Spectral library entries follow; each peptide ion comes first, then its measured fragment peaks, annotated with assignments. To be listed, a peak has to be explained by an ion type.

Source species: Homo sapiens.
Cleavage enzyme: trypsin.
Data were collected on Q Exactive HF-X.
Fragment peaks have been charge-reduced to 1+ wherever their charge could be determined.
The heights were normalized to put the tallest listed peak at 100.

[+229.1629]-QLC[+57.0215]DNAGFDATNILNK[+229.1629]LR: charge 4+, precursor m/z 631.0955
120.081  100 (Imm-F) | 133.043  24 (Imm-C(cam)) | 158.093  6 (y(1)-17) | 159.077  5 (internal DA-28) | 175.119  27 (y(1)) |
177.103  22 (internal GF-28) | 186.088  6 (internal NA) | 187.072  7 (internal DA) | 205.098  9 (internal GF) | 216.098  7 (internal TN) |
230.078  10 (internal DN) | 230.171  42 (intact tag) | 263.103  9 (internal FD) | 276.066  9 (internal C[+57.0215]D) | 287.135  4 (internal ATN) |
320.125  13 (internal GFD) | 330.234  12 (a(1)) | 358.230  84 (b(1)) | 443.319  10 (a(2)) | 471.314  81 (b(2)) |
603.350  9 (a(3)) | 684.914  6 (y(10)-18^2+) | 742.479  7 (y(4)-17) | 746.372  48 (b(4)) | 759.506  13 (y(4)) |
855.564  11 (y(5)-17) | 860.415  36 (b(5)) | 872.589  23 (y(5)) | 931.453  33 (b(6)) | 971.448  21 (b(7)-17) |
985.674  16 (y(6)) | 988.475  12 (b(7)) | 1099.719  24 (y(7)) | 1200.765  40 (y(8)) | 1253.786  8 (y(9)-18) |
1271.803  74 (y(9)) | 1369.808  7 (y(10)-17) | 1386.830  83 (y(10)) | 1533.903  23 (y(11)) | 1573.897  6 (y(12)-17) |
1590.921  60 (y(12))
Confidence in the match: 99%

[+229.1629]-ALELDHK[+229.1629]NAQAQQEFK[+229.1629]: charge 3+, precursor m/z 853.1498
110.071  7 (Imm-H) | 230.171  75 (intact tag) | 273.213  9 (a(1)) | 301.208  21 (b(1)) | 376.277  19 (y(1)) |
414.292  11 (b(2)) | 515.340  4 (a(3)) | 523.346  18 (y(2)) | 543.335  18 (b(3)) | 633.385  7 (b(7)^2+) |
656.419  6 (b(4)) | 771.448  44 (b(5)) | 780.447  6 (y(4)) | 908.507  13 (b(6)) | 979.546  13 (y(6)) |
1107.606  6 (y(7)) | 1178.641  7 (y(8)) | 1292.683  11 (y(9)) | 1351.812  3 (a(8)) | 1379.807  13 (b(8)) |
1422.852  6 (a(9)) | 1450.848  12 (b(9)) | 1550.908  7 (a(10)) | 1561.892  5 (b(10)-17) | 1578.905  18 (b(10)) |
1649.943  15 (b(11)) | 1769.979  6 (y(11)-17) | 1778.000  9 (b(12)) | 1787.002  31 (y(11)) | 1902.029  4 (y(12)) |
1906.060  5 (b(13)) | 2015.114  5 (y(13)) | 2035.105  8 (b(14)) | 2182.167  3 (b(15)) | 2257.244  5 (y(15)) |
2557.445  100 (precursor)
Confidence in the match: 99%

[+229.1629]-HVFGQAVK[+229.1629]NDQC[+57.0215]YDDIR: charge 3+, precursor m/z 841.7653
110.072  5 (Imm-H) | 158.093  4 (y(1)-17) | 175.119  25 (y(1)) | 230.171  53 (intact tag) | 271.177  5 (y(2)-17) |
288.204  100 (y(2)) | 339.235  10 (a(1)) | 367.230  32 (b(1)) | 403.231  12 (y(3)) | 438.303  4 (a(2)) |
466.299  16 (b(2)) | 613.367  5 (b(3)) | 670.390  2 (b(4)) | 770.453  3 (a(5)) | 798.448  8 (b(5)) |
869.485  6 (b(6)) | 952.390  3 (y(7)-17) | 968.554  3 (b(7)) | 969.412  9 (y(7)) | 1198.481  4 (y(9)) |
1325.815  4 (b(8)) | 1439.858  3 (b(9)) | 1554.883  14 (b(10)) | 1725.845  3 (y(12)) | 1910.929  3 (y(14)) |
2057.998  6 (y(15)) | 2121.063  4 (b(14)) | 2157.067  7 (y(16)) | 2236.092  17 (b(15)) | 2523.288  23 (precursor)
Confidence in the match: 99%